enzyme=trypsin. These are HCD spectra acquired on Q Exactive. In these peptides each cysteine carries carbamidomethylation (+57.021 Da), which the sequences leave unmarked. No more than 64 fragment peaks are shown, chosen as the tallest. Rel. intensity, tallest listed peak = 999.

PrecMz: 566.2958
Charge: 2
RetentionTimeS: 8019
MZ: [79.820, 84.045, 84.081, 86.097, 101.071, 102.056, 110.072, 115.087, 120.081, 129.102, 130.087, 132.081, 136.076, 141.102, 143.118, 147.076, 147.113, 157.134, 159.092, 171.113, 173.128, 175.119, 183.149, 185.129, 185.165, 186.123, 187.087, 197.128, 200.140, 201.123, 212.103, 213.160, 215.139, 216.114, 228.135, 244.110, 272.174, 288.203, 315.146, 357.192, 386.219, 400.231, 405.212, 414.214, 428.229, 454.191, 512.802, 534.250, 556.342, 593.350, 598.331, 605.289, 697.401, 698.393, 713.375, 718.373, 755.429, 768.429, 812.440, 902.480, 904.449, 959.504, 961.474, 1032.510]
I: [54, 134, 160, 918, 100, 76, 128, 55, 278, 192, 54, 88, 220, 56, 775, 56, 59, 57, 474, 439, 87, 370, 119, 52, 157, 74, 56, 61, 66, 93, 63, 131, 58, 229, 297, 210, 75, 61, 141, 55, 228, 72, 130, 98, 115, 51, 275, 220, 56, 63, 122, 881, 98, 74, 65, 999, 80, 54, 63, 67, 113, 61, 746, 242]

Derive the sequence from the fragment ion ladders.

A precursor at m/z 566.2958 with charge 2+ means a neutral mass of 1130.577 Da.

With water plus a proton (19.018) as the starting point, the y ladder from the C-terminus reads:
y1 175.119: +156.101 = R
y3 405.212: +230.093 = tentatively E + T, or M + V, order unknown
y4 534.250: +129.038 = E
y5 605.289: +71.039 = A
y6 718.373: +113.084 = L/I
y7 904.449: +186.076 = W
y8 961.474: +57.025 = G
y9 1032.510: +71.036 = A
Between the last y ion and the whole peptide (MH+): 99.07 = V

Start at 1.007 (a proton) and follow the b series from the N-terminus:
b2 171.113: +170.106 = tentatively A + V, or G + L/I, order unknown
b3 228.135: +57.022 = G
b4 414.214: +186.079 = W
b6 598.331: +184.117 = tentatively A + L/I, order unknown

That gives VAGWLAE[gap 230.093]R; these steps do not settle the rest. Each L may be isoleucine.

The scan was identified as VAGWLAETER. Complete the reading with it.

230.093 Da is TE, whose residues add up to 230.090.
Its calculated mass is 1130.572 Da, and the precursor gives 1130.577.

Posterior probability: 0.99
Peaks accounted for:
m/z 84.05: immonium E-H2O
m/z 86.10: immonium L/I
m/z 102.06: immonium E
m/z 143.12: a2
m/z 157.13: int(LA-CO)
m/z 159.09: immonium W
m/z 171.11: b2
m/z 175.12: y1
m/z 185.13: int(LA)
m/z 200.14: a3
m/z 216.11: int(GW-CO)
m/z 228.14: b3
m/z 244.11: int(GW)
m/z 315.15: int(AGW)
m/z 357.19: int(GWL)
m/z 386.22: a4
m/z 405.21: y3
m/z 414.21: b4
m/z 428.23: int(AGWL)
m/z 534.25: y4
m/z 598.33: b6
m/z 605.29: y5
m/z 718.37: y6
m/z 904.45: y7
m/z 961.47: y8
m/z 1032.51: y9